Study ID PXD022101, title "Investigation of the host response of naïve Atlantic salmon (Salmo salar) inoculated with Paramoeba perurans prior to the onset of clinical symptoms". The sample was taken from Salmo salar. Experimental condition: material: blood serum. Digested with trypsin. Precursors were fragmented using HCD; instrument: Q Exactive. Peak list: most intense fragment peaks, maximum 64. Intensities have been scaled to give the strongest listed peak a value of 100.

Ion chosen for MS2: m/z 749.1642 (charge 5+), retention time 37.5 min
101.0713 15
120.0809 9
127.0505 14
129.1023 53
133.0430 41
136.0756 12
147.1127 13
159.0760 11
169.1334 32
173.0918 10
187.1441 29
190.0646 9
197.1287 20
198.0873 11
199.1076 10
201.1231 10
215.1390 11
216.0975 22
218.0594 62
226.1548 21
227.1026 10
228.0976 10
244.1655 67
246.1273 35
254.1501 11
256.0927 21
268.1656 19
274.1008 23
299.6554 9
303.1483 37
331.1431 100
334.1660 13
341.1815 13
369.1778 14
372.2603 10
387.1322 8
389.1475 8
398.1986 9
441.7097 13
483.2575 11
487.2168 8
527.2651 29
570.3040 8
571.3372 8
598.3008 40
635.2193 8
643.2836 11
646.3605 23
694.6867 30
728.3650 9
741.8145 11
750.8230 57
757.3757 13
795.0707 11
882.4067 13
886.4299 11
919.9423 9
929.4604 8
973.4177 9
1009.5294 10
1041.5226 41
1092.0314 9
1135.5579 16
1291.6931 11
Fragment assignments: immonium Q (101.0713), immonium F (120.0809), y1-H2O (129.1023), a1 (133.0430), immonium Y (136.0756), y1 (147.1127), internal AS (159.0760), internal PV-CO (169.1334), internal TL-CO (187.1441), a2 (190.0646), internal PV (197.1287), internal SQ-H2O (198.0873), internal TP (199.1076), internal LS (201.1231), internal TL (215.1390), internal SQ (216.0975), b2 (218.0594), y2-H2O (226.1548), internal PE (227.1026), y2 (244.1655), internal DGT-H2O (256.0927), internal GIP (268.1656), internal DGT (274.1008), a3 (303.1483), b3 (331.1431), y3 (372.2603), internal PEC(+57.02) (387.1322), internal C(+57.02)ID (389.1475), internal PVASQ (483.2575), b5 (527.2651), a6 (570.3040), b6 (598.3008), internal PVASQC(+57.02) (643.2836), y11^2 (646.3605), y17^3 (694.6867), y18^3 (728.3650), y19^3 (757.3757), y20^3 (795.0707), b9 (973.4177), y8 (1009.5294), y17^2 (1041.5226), y19^2 (1135.5579), y11 (1291.6931)
Suggested sequence: C(+57.02)GIPVASQC(+57.02)IDGTLSTPEC(+57.02)FKEPGKMEYTLKPK
Assignment confidence: 90%
Other possibilities: none close
Molecular formula: C162H261N41O52S4; Mass error: -2.0 ppm; Cleavages seen: 14 of 32; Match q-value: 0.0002; From protein: Beta-2-glycoprotein 1 (LOC106585643, A0A1S3PIP9); Location: 309-341; Organism: Salmo salar; Neutral mass: 3740.785 Da